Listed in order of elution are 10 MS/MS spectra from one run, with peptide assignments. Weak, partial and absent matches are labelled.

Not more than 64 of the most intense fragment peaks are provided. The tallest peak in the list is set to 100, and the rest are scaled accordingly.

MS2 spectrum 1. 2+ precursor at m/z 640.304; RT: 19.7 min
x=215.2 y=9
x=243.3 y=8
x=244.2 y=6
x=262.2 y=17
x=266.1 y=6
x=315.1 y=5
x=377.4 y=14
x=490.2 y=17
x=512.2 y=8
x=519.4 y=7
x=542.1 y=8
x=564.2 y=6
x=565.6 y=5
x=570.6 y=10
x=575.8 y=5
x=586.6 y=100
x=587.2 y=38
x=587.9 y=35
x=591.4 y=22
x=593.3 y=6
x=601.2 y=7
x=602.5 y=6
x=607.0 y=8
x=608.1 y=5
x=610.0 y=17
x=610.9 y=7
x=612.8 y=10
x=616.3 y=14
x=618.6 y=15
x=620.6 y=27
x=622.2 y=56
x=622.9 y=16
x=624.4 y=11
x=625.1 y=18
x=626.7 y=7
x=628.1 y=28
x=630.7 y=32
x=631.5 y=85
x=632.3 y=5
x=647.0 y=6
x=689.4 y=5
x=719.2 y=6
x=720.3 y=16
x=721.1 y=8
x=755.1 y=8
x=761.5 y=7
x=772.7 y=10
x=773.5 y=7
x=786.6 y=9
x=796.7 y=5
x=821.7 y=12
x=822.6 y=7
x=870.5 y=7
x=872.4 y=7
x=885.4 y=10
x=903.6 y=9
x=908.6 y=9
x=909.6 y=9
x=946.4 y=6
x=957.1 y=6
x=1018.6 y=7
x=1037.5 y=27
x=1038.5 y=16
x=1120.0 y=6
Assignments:
  631.5 precursor-H2O^2
  1037.5 y9
  591.4 y5
  262.2 y2
  490.2 y4
  1038.5 y9 iso1
  720.3 y6
  377.4 y3
  821.7 y7
  885.4 b8-H2O
  215.2 a2
  908.6 y8
  903.6 b8
  243.3 b2
  721.1 y6 iso1
  1018.6 b9
  822.6 y7 iso1
  519.4 y9^2
  689.4 b6
Shortlist:
1. IEESTETLN[Deamidated]SR, probability 0.99
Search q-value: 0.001

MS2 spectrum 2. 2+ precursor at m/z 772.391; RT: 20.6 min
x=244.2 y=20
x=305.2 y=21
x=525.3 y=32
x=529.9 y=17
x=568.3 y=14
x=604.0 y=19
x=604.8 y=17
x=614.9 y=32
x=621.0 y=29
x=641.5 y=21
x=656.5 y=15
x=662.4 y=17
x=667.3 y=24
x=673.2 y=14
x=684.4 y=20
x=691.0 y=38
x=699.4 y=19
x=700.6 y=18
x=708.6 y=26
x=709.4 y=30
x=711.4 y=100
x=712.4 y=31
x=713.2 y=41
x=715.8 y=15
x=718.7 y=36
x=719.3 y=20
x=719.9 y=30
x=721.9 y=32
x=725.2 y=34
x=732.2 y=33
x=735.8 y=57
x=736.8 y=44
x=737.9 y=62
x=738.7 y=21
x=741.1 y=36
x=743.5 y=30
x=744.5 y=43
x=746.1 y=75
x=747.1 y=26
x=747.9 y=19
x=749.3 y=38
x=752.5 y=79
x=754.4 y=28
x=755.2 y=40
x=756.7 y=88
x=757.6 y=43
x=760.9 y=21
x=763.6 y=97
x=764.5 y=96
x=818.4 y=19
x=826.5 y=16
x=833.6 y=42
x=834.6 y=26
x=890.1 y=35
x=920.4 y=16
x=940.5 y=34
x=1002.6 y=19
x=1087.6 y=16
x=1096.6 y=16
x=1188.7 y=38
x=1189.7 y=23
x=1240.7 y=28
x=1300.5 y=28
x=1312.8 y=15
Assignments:
  711.4 y7
  763.6 precursor-H2O^2
  833.6 b7
  1188.7 y11
  940.5 y9
  525.3 y5
  712.4 y7 iso1
  834.6 b7 iso1
  708.6 y13^2
  1189.7 y11 iso1
  305.2 y3
  699.4 b13^2 or y13-H2O^2
  1002.6 b9-NH3
  826.5 y8
  920.4 b8
  1087.6 y10
Shortlist:
1. KVQTFNN[Deamidated]SVGYASK, probability 0.95
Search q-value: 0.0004

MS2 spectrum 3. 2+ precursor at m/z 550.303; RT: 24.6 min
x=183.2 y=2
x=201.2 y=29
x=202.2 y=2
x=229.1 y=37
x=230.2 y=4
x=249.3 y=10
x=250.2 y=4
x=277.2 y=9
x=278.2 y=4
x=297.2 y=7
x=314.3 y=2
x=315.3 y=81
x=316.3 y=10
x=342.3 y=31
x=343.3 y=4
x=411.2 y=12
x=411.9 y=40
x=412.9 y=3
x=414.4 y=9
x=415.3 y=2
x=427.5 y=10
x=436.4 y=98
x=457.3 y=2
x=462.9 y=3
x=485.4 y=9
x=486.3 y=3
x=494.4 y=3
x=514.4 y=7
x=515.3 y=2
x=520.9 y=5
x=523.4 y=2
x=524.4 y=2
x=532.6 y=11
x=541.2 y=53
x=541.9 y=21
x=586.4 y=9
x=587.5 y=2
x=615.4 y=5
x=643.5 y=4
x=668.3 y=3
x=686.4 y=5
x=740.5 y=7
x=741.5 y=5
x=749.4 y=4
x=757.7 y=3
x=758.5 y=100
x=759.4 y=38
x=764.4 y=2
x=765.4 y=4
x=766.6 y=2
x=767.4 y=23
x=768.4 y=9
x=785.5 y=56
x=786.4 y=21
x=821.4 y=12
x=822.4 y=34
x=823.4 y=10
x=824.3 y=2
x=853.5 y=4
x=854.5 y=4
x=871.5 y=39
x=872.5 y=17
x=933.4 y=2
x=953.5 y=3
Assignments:
  758.5 y8
  436.4 y9^2
  315.3 y3
  785.5 b8
  541.2 precursor-H2O^2
  871.5 y9
  759.4 y8 iso1
  229.1 b2
  342.3 b3
  201.2 a2 or y2-NH3
  767.4 b8-H2O
  786.4 b8 iso1
  872.5 y9 iso1
  427.5 y9-H2O^2
  414.4 y4
  768.4 b8-H2O iso1
  586.4 y6
  485.4 y5
  740.5 y8-H2O
  297.2 y3-H2O
  514.4 b5
  615.4 b6
  686.4 b7
  853.5 y9-H2O
  643.5 y7
  668.3 b7-H2O
  953.5 b10
  314.3 a3
  587.5 y6 iso1
  457.3 b4
  415.3 y4 iso1
  515.3 b5 iso1
Shortlist:
1. DLLN[Deamidated]GTAVPAK, probability 0.99
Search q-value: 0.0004 | Protein: ABC transporter substrate-binding protein (B2M23_13675, A0AAC9QVZ9) | Protein's organism: Eubacterium limosum

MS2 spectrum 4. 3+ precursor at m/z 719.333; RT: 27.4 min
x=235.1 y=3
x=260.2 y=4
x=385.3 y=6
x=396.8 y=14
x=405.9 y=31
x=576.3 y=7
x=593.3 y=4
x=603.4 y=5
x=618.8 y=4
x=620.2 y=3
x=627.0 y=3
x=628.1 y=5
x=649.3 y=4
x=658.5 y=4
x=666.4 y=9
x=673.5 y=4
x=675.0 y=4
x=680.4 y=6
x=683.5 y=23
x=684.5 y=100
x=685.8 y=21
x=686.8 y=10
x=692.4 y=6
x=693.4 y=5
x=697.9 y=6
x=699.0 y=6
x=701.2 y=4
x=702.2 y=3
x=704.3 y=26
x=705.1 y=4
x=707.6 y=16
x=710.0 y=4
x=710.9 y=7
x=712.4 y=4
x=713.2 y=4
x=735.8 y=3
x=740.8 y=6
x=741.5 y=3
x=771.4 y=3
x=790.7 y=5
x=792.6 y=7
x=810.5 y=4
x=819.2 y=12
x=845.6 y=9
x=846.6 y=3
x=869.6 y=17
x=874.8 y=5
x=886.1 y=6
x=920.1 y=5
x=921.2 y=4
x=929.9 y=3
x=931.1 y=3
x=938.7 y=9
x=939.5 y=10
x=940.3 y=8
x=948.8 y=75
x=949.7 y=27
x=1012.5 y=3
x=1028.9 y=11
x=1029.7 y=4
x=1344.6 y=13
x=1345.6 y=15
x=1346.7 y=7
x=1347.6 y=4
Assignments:
  405.9 y8^2
  1344.6 b10
  938.7 y16^2
  576.3 y6
  810.5 y8
Shortlist:
1. MFEYNHYLMDPHTAVASK with an M+2 precursor, probability 0.65
2. anything else, probability 0.35

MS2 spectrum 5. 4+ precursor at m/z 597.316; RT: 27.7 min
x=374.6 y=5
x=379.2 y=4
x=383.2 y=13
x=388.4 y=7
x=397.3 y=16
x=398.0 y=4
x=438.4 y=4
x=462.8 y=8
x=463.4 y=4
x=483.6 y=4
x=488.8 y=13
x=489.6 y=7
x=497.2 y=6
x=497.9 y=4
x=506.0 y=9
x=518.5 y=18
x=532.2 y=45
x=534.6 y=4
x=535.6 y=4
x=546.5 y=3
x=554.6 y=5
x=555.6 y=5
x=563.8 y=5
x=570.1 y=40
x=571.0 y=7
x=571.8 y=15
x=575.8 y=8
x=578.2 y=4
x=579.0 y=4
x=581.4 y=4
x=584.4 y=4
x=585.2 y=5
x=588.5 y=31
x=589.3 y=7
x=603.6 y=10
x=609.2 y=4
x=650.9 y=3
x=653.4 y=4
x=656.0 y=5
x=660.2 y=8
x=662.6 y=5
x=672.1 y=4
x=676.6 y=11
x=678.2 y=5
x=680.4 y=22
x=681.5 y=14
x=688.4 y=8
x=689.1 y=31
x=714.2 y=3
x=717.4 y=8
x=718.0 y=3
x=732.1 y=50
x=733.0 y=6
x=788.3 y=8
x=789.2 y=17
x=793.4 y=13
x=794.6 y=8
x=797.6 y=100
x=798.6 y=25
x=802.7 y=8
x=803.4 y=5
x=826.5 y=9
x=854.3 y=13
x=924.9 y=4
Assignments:
  797.6 y16^2
  732.1 y15^2
  532.2 y16^3
  570.1 y17^3
  680.4 b7
  518.5 y10^2
  397.3 b8^2
  854.3 y17^2
  793.4 b8
  676.6 b14^2
  603.6 y12^2
  826.5 b17^2
  462.8 b9^2
  660.2 y13^2
  688.4 y14^2
  794.6 b8 iso1
  609.2 b6
Shortlist:
1. VHTVGN[Deamidated]AIMSGIGIGDKPVTGYAK, probability 0.90
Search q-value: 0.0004

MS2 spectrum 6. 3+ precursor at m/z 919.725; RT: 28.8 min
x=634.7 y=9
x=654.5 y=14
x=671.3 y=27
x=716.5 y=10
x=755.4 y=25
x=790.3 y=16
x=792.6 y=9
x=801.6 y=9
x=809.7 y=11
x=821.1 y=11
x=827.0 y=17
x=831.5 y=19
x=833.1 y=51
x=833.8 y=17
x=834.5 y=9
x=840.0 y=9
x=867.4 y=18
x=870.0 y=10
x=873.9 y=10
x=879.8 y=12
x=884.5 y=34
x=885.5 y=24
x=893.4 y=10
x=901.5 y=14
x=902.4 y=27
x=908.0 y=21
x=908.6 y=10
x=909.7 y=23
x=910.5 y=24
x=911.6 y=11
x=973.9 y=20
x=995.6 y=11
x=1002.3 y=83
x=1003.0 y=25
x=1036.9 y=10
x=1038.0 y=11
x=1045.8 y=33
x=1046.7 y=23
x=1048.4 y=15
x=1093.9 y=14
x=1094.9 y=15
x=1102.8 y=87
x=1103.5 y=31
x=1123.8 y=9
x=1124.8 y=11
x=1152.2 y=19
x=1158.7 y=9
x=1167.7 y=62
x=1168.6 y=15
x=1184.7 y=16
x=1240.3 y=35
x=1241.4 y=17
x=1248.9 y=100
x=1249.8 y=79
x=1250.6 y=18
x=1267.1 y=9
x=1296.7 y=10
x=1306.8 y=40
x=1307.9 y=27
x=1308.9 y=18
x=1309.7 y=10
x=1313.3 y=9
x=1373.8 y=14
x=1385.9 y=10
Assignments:
  1248.9 y21^2 or b21^2
  1102.8 y19^2 or b19^2
  1002.3 y17^2
  833.1 y21^3
  1045.8 y18^2
  909.7 y15^2
  809.7 y13^2
  873.9 y14^2
  716.5 y12^2
  1313.3 y22^2
Shortlist:
1. MEYENSGQAEWYVAHTYSGYENK with an M+1 precursor, probability 0.80
2. MEYENSGQ[Deamidated]AEWYVAHTYSGYENK, probability 0.10
3. MEYEN[Deamidated]SGQAEWYVAHTYSGYENK, probability 0.05
The 1 Da shift has two readings: isotope or deamidation.
Protein: Transcription termination/antitermination protein NusG (nusG, A0AAC9QTX5) | Protein's organism: Eubacterium limosum

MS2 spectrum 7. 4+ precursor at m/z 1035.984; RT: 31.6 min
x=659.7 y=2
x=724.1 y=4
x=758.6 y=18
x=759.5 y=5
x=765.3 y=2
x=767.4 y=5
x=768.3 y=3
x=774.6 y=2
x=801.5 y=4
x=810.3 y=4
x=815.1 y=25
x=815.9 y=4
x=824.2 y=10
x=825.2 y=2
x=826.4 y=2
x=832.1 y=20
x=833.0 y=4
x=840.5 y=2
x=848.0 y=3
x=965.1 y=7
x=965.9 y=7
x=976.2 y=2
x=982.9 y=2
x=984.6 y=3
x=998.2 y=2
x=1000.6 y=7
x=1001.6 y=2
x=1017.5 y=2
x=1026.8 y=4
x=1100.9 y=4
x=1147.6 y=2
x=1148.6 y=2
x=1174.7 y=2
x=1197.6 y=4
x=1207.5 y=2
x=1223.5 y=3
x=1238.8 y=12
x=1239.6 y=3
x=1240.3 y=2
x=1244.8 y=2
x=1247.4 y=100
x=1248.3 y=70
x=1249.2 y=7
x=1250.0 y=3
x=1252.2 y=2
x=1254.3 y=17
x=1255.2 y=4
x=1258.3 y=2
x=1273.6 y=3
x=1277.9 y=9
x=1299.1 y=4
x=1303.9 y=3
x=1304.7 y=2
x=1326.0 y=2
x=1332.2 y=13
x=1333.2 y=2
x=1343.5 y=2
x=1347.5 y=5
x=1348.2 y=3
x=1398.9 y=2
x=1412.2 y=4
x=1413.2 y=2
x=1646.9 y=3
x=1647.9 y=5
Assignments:
  1247.4 y23^2
  815.1 b15-H2O^2
  832.1 y23^3
  758.6 b14-H2O^2
  1332.2 b25-H2O^2
  824.2 b15^2
  1646.9 b15
  840.5 y7
  1147.6 b10
Shortlist:
1. VFITSQNHGYAVESIPEDVGTISHVNMNDGSC[Carbamidomethyl]EGIAYK with an M+2 precursor, probability 0.80
2. anything else, probability 0.20

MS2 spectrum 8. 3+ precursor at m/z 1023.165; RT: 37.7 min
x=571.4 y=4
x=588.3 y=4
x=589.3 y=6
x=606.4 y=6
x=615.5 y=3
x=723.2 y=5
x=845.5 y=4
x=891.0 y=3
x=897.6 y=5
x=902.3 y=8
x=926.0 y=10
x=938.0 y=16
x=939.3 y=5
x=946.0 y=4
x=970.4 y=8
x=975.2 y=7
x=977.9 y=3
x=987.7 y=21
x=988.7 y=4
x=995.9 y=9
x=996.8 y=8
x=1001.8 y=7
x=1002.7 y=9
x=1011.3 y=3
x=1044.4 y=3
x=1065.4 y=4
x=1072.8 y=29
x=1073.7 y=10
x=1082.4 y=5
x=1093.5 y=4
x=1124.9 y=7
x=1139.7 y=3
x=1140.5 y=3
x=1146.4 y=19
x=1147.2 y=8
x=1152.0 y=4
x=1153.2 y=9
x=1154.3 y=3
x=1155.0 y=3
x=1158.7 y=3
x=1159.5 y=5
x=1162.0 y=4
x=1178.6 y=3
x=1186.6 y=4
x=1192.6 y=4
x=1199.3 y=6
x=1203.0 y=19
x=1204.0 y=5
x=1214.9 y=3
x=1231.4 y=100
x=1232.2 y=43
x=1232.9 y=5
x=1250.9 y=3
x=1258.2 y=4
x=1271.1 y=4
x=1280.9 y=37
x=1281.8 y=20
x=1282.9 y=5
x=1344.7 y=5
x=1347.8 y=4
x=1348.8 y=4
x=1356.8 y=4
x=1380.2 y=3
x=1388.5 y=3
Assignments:
  1231.4 y23^2
  1280.9 y24^2
  1072.8 y20^2
  987.7 y18^2
  1203.0 y22^2
  1146.4 y21^2
  938.0 y17^2
  926.0 y26^3
  1002.7 y9
  902.3 y16^2
  606.4 b6
  1344.7 y25^2
  588.3 b6-H2O
  1093.5 b11
  1139.7 y10
Shortlist:
1. SGFSQVGLM[Oxidation]GLVAC[Carbamidomethyl]QAAYAHGAEWLDALK with an M+1 precursor, probability 0.98
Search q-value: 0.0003 | Protein: cysteine-S-conjugate beta-lyase (B2M23_08260, A0AAC9W309) | Protein's organism: Eubacterium limosum

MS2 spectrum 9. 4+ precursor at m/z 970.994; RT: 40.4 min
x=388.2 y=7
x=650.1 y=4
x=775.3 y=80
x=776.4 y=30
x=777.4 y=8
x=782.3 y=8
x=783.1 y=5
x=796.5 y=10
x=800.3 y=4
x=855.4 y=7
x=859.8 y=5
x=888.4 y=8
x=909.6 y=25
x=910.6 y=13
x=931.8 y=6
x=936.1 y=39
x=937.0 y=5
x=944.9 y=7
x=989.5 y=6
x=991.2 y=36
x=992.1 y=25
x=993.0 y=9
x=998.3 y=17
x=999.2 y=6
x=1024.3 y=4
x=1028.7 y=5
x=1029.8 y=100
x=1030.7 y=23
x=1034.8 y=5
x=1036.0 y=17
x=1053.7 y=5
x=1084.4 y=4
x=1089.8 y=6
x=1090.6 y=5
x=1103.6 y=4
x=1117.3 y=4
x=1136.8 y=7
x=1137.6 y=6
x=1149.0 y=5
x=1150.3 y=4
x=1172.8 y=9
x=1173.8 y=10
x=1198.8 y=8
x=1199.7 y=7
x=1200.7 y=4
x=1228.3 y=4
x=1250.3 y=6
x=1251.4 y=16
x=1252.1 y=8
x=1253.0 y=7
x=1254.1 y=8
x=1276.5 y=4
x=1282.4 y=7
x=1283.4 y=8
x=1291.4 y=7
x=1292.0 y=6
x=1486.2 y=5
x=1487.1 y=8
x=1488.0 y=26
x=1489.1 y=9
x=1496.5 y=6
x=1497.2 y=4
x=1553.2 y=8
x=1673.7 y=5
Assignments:
  775.3 y7
  991.2 y26^3
  776.4 y7 iso1
  909.6 b9
  998.3 y18^2
  1251.4 y34^3
  910.6 b9 iso1
  796.5 b8
  888.4 y8
  1553.2 b28^2
  1198.8 b21^2
  1136.8 y20^2
  388.2 y7^2
  1291.4 b23^2
  1496.5 b27^2
  1250.3 y22^2
  1024.3 b18^2
  1117.3 b20^2
Shortlist:
1. QGLDLLGVIPMDQQVFEYDAYGKPLVTLPEDSTAR with an M+2 precursor, probability 0.85
2. anything else, probability 0.15
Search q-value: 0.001 | Protein: AAA family ATPase (B2M23_08370, A0AAC9QU19) | Protein's organism: Eubacterium limosum

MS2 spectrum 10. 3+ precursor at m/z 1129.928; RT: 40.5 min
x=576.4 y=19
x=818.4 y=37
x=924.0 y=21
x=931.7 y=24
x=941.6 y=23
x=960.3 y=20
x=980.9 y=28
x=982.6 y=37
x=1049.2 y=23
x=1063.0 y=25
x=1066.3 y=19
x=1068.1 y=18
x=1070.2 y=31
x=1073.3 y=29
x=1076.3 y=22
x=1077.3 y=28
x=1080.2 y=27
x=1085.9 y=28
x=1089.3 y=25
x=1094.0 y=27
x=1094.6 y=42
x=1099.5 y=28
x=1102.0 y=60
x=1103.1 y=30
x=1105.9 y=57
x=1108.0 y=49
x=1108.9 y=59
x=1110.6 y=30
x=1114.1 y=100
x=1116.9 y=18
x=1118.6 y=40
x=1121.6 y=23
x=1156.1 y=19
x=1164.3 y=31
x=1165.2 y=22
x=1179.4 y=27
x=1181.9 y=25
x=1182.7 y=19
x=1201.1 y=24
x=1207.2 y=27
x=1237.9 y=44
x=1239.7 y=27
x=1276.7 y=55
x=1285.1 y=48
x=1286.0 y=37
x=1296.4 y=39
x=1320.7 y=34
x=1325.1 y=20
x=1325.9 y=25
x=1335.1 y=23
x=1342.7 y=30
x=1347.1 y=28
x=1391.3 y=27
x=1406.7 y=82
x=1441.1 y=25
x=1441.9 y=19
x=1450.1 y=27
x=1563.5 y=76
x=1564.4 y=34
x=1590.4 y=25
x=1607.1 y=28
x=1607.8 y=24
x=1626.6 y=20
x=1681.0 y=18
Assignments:
  1406.7 b23^2
  1276.7 b21-H2O^2
  1108.0 b18^2
  818.4 y7
  1342.7 b22^2
  1450.1 b24^2 or y12
  931.7 y8
  576.4 y5
Shortlist:
1. ILN[Deamidated]LLNQKPLC[Carbamidomethyl]VC[Carbamidomethyl]EIEYLLELNQSNLSR, probability 0.30
2. ILNLLN[Deamidated]QKPLC[Carbamidomethyl]VC[Carbamidomethyl]EIEYLLELNQSNLSR, probability 0.30
3. ILNLLNQ[Deamidated]KPLC[Carbamidomethyl]VC[Carbamidomethyl]EIEYLLELNQSNLSR, probability 0.10
4. anything else, probability 0.30
Localization is not certain.

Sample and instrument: The sample material stems from Eubacterium limosum. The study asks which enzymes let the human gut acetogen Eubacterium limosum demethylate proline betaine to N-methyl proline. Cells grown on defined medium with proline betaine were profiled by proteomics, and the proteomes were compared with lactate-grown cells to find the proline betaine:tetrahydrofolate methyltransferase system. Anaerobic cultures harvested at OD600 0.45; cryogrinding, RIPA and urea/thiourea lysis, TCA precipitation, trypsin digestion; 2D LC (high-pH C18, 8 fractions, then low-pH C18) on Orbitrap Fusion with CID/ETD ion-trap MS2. Conditions of this sample: strain: ATCC 8486; material: cells; medium: defined medium with 50 mM proline betaine; treatment: growth substrate proline betaine. Peptides were produced with trypsin as the protease. Mass spectrometer used: Orbitrap Fusion. The fragment scans are low resolution (about ±0.5 m/z).